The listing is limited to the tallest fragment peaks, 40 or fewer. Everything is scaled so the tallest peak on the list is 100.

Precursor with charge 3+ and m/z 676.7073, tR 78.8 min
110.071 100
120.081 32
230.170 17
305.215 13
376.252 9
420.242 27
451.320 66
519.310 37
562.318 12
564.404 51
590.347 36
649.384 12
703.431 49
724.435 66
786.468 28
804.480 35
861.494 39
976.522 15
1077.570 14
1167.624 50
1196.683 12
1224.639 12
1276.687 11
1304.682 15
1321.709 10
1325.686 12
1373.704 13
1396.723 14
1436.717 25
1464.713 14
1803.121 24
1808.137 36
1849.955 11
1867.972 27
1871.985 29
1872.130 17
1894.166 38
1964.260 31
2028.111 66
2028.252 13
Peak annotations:
y1 +K[TMTpro] 451.32
y2 +I 564.40
y3 +C[Carbamidomethyl] 724.44
y4 +H 861.49
y5 +D 976.52
y6 +T 1077.57
y7 +F 1224.64
y8 +T 1325.69
y9 +A 1396.72
b1 +[TMTpro]-D 420.24
b2 +V 519.31
b4 +IA 703.43
b5 +T 804.48
b8 +FTD 1167.62
b9 +H 1304.68
b10 +C[Carbamidomethyl] 1464.71
b5-H2O 786.47
a9 1276.69
a10 1436.72
parent 2028.11
immonium H 110.07
immonium F 120.08
intact tag 305.22
Peptide: [TMTpro]-DVIATFTDHC[Carbamidomethyl]IK[TMTpro]
Confidence: firm, 99%
Modified residues: a TMTpro tag on the N-terminus, carbamidomethylation on C10 and a TMTpro tag on K12; Elemental formula: C78[13C]14H148N18[15N]4O26S; Calculated monoisotopic mass: 2027.1007 Da; Precursor error: -0.3 ppm; Cleavages seen: 11 of 11; Source protein: Zinc finger ZZ-type and EF-hand domain containing 1 (Zzef1, D3ZG78); Species: Rattus norvegicus; Order not fixed by the main ion series: none

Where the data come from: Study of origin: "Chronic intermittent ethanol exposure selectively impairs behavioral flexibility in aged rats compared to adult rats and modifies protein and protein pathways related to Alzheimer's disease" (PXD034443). Sample source (organism): Rattus norvegicus. Sample details: material: hippocampus; time: young adult (8 weeks old at start); tmt mix: ethanol gavage and water gavage rats; fraction: 6. Proteolytic enzyme: trypsin. Instrument for these spectra: Q Exactive HF.